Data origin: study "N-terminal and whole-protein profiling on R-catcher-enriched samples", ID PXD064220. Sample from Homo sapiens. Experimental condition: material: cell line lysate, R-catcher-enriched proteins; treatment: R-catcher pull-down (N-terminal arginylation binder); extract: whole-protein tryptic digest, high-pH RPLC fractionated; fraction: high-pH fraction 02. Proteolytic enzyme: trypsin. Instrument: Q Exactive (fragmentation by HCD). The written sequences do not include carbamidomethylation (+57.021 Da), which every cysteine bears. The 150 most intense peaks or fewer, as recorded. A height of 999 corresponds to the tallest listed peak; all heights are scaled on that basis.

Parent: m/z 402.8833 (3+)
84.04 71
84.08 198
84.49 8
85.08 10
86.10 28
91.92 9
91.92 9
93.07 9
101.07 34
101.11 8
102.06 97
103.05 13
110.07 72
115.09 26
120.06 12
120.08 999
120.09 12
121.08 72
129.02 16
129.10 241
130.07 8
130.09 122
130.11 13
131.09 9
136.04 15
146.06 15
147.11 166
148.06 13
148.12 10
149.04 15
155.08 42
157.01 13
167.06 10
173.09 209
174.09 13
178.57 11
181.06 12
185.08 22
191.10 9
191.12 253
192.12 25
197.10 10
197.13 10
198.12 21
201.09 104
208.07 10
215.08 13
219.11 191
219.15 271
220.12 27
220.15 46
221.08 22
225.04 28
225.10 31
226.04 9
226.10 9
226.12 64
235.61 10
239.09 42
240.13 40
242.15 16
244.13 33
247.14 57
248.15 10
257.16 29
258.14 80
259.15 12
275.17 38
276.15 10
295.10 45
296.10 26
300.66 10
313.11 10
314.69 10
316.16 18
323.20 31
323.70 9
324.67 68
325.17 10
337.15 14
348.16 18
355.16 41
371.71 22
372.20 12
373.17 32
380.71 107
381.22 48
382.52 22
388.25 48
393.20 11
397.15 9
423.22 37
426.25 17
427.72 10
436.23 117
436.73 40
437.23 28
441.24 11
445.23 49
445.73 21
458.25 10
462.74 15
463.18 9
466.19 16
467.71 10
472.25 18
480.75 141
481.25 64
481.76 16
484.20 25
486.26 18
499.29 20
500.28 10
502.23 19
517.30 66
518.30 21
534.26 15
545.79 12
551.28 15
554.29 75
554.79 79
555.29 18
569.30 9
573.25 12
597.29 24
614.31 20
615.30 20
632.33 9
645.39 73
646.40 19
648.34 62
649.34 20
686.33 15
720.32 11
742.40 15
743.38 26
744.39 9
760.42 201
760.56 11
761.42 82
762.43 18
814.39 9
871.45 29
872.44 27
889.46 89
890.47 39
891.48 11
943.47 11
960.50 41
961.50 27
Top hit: VFAEN(+0.98)KEIQK (99%)
PTMs: deamidation on N5; Molecular formula: C54H87N13O18; Monoisotopic mass: 1205.6292 Da; Mass error: -0.9 ppm; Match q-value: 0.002; Protein: Anterior gradient protein 2 homolog (AGR2, O95994); Residues: 90-99; Neutral mass: 1205.628 Da; Residues whose order the peaks leave open: none
Annotated peaks: y1+ = 147.11 | y2+ = 275.17 | y3+ = 388.25 | y4+ = 517.30 | y4++ = 259.15 | y5+ = 645.39 | y5++ = 323.20 | y6+ = 760.42 | y6++ = 380.71 | y7+ = 889.46 | y7++ = 445.23 | y8+ = 960.50 | y8++ = 480.75 | y9++ = 554.29 | b2+ = 247.14 | y1-H2O+ = 129.10 | y1-NH3+ = 130.09 | y2-H2O+ = 257.16 | y2-NH3+ = 258.14 | y4-H2O+ = 499.29 | y5-NH3++ = 314.69 | y6-H2O+ = 742.40 | y6-H2O++ = 371.71 | y6-NH3++ = 372.20 | y7-H2O+ = 871.45 | y7-NH3+ = 872.44 | y7-H2O++ = 436.23 | y8-NH3+ = 943.47 | a2+ = 219.15 | int(AE-CO) = 173.09 | int(FA-CO) = 191.12 | int(AE) = 201.09 | int(FA) = 219.11 | int(IQ) = 242.15 | int(N(+0.98)K) = 244.13 | int(FAE) = 348.16 | int(EN(+0.98)K-H2O) = 355.16 | int(EN(+0.98)K) = 373.17 | int(FAEN(+0.98)) = 463.18 | E-H2O immonium = 84.04 | K-NH3 immonium = 84.08 | L/I immonium = 86.10 | Q immonium = 101.07 | K immonium = 101.11 | E immonium = 102.06 | F immonium = 120.08 | K-NH3 immonium iso1 = 85.08 | F immonium iso1 = 121.08 | y1-H2O+ iso1 = 130.11 | y1-NH3+ iso1 = 131.09 | y1+ iso1 = 148.12 | int(AE-CO) iso1 = 174.09 | int(FA-CO) iso1 = 192.12 | int(FA) iso1 = 220.12 | a2+ iso1 = 220.15 | b2+ iso1 = 248.15 | y5++ iso1 = 323.70 | y6++ iso1 = 381.22 | y7-H2O++ iso1 = 436.73 | y7-H2O++ iso2 = 437.23 | y7++ iso1 = 445.73 | y8++ iso1 = 481.25 | y8++ iso2 = 481.76 | y4+ iso1 = 518.30 | y9++ iso1 = 554.79 | y9++ iso2 = 555.29 | y5+ iso1 = 646.40 | y6+ iso1 = 761.42 | y6+ iso2 = 762.43 | y7+ iso1 = 890.47 | y7+ iso2 = 891.48 | y8+ iso1 = 961.50